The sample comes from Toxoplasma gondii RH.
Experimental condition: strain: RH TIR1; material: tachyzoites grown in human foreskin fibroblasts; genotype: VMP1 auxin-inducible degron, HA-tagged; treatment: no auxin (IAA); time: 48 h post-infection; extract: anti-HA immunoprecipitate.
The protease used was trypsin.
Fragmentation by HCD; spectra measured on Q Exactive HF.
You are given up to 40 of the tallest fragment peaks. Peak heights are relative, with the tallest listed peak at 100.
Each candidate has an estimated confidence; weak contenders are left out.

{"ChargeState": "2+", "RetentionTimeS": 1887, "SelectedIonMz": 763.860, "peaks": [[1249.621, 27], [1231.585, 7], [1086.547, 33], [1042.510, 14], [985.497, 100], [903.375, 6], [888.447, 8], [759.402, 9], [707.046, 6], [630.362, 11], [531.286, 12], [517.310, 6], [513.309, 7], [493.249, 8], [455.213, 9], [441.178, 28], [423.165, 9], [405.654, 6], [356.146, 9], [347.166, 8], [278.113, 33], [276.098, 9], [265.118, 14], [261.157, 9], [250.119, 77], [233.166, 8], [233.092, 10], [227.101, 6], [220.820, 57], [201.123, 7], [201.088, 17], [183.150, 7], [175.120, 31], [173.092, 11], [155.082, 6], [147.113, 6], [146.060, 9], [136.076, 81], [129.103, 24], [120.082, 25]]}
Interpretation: NYYTPEEVIAGDR (prob. 99%)
Modifications: none; Chemical formula: C67H99N17O24; Share of listed intensity explained: 67%; Observed mass: 1525.705 Da; Cleavage: one end was not made by the enzyme; Stretches of unproven order: N1-Y2, I9-A10, G11-D12
Fragment ions: 136.076 immonium Y | 175.120 y1 | 250.119 a2 | 265.118 int. YT | 278.113 b2 | 347.166 y3 | 356.146 int. PEE | 423.165 b3-H2O | 441.178 b3 | 455.213 int. PEEV | 493.249 y9^2+ | 531.286 y5 | 630.362 y6 | 759.402 y7 | 888.447 y8 | 985.497 y9 | 1086.547 y10 | 1231.585 y11-H2O | 1249.621 y11